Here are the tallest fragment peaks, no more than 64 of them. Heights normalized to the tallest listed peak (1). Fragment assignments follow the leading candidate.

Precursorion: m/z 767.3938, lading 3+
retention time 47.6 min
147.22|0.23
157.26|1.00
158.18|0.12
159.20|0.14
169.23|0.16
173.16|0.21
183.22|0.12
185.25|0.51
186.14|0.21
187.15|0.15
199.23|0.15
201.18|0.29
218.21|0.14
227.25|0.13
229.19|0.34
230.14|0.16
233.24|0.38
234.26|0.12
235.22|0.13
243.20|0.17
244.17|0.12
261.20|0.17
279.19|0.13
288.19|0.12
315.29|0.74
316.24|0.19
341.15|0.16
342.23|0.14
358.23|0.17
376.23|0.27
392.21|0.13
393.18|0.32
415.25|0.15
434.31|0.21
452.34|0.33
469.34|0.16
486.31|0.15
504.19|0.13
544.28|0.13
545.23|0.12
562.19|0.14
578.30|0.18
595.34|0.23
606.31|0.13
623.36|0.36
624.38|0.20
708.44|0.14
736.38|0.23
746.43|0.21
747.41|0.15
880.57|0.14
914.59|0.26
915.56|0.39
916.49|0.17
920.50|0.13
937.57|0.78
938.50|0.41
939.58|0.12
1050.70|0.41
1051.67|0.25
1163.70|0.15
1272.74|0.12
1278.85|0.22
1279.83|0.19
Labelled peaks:
147.22,y1 +K
218.21,y2 +A
315.29,y3 +P
452.34,y4 +H
880.57,y8
937.57,y9 +G
469.34,y9^2
1050.70,y10 +L
1163.70,y11 +I
1278.85,y12 +D
185.25,b2 +AL
746.43,b7
201.18,y2-NH3
434.31,y4-H2O
920.50,y9-NH3
157.26,a2
938.50,y9 isotope
1051.67,y10 isotope
1279.83,y12 isotope
Candidate sequences: {"ALFGQNDYIDILGSNNLHPAK": "high"}
Molecular formula: C103H158N28O32
Monoisotopic mass: 2299.1597 Da
Precursor mass error: -0.1 ppm
Source protein: Large ribosomal subunit protein mL51 (724263, A0A7M7LME3)
Order not fixed by the main ion series: A1-L2, F3-D7, Y8-I9, S14-L17

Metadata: Material from Apis mellifera was analysed. The protease here was trypsin. Fragmentation was carried out by HCD, with Orbitrap Exploris 240 as the instrument. The fragment scans are low resolution (about ±0.5 m/z).